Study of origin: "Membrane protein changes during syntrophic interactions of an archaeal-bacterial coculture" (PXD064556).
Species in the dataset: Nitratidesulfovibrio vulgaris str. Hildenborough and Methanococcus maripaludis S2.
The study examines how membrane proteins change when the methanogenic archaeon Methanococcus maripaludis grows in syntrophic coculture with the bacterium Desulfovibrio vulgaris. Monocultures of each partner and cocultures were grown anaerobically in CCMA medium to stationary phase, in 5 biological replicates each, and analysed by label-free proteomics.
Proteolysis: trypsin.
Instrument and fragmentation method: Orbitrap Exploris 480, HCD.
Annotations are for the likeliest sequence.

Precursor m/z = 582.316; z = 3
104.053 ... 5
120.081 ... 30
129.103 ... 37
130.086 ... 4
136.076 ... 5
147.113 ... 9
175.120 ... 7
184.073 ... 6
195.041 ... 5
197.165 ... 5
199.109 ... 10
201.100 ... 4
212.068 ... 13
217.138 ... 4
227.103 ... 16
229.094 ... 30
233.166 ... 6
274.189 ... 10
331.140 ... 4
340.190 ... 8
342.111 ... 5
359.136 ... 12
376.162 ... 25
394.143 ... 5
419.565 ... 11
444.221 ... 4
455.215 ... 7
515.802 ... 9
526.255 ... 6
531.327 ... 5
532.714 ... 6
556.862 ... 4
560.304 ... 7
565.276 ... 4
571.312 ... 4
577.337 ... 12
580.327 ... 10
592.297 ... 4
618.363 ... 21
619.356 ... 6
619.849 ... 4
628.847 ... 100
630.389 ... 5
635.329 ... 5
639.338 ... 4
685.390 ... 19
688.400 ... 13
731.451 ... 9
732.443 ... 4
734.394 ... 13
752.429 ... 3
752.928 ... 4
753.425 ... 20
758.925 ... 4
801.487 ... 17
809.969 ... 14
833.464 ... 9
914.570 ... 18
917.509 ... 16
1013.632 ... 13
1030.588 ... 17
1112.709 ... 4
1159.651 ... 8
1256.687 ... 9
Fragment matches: 175.120 (y1 +R), 274.189 (y2 +V), 531.327 (y4 +KE), 618.363 (y5 +S), 731.451 (y6 +I), 917.509 (y8 +DA), 1030.588 (y9 +L), 515.802 (y9 2+), 1159.651 (y10 +E), 580.327 (y10 2+), 1256.687 (y11 +P), 628.847 (y11 2+), 685.390 (y12 2+ +L), 758.925 (y13 2+ +F), 229.094 (b2 +NN), 376.162 (b3 +F), 571.312 (y10-H2O 2+), 619.849 (y11-H2O 2+), 212.068 (b2-NH3), 359.136 (b3-NH3), 201.100 (a2), 199.109 (int. PE-CO), 227.103 (int. PE), 340.190 (int. LPE), 455.215 (int. PELD), 526.255 (int. PELDA), 639.338 (int. PELDAI), 120.081 (Imm-F)
Matches:
- NNFLPELDAISKEVR, 99%
Modified residues: none
Elemental formula: C77H125N21O25
Protein match: LL-diaminopimelate aminotransferase (dapL, Q6LX26)
Residues: 163-177
Species: Methanococcus maripaludis
Residues the ladder does not order: D8-A9, K12-E13
Probably mixed in: KIMDFVVLLKNEGIK [z=3] - 147.113 (y1), 560.304 (y5), 635.329 (b5), 688.400 (y6), 734.394 (b6), 801.487 (y7), 833.464 (b7), 914.570 (y8), 1112.709 (y10)